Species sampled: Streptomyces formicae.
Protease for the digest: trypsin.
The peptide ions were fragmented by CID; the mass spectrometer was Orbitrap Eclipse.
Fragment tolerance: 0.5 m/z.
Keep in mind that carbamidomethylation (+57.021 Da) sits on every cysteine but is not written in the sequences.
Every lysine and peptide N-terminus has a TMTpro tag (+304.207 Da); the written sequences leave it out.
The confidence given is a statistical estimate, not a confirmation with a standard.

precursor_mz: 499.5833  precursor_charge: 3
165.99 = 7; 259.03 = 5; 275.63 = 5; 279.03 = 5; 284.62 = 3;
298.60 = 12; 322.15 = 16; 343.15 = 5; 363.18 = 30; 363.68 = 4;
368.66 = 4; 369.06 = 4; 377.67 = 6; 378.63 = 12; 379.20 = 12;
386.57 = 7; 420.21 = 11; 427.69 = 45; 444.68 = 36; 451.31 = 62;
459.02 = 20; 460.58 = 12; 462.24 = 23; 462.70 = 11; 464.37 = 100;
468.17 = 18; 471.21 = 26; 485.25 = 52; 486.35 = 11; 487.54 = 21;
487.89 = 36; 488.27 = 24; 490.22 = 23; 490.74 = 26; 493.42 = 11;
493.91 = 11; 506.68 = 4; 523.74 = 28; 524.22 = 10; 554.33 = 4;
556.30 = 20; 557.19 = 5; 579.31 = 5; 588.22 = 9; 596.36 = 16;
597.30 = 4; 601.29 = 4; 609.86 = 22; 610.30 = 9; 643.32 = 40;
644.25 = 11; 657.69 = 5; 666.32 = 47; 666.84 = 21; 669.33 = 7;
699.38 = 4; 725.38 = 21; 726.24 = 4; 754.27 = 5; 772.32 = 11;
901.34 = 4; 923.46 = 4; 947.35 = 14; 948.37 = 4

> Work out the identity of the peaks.
322.15 -> y2, 485.25 -> y3, 556.30 -> y4, 643.32 -> y5, 772.32 -> y6, 901.34 -> y7, 451.31 -> y7 2+, 596.36 -> b2, 725.38 -> b3, 363.18 -> b3 2+, 427.69 -> b4 2+, 471.21 -> b5 2+, 588.22 -> b7 2+, 377.67 -> y6-H2O 2+, 923.46 -> b5-H2O, 462.24 -> b5-H2O 2+, 468.17 -> b1 or y3-NH3, 493.91 -> precursor-H2O 3+, 486.35 -> y3 isotope, 557.19 -> y4 isotope, 597.30 -> b2 isotope, 644.25 -> y5 isotope, 726.24 -> b3 isotope

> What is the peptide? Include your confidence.
  YQEESAYFR: 99%

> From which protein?
Alpha-1,2-mannosidase (KY5_6162c, A0A291QH95), residues 870 to 878.

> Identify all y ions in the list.
y2, y3, y4, y5, y6 and y7.

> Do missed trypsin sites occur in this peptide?
No, none.

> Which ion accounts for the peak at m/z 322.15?
The ion observed at m/z 322.15 is y2. It represents the last 2 residues (FR), charge 1+.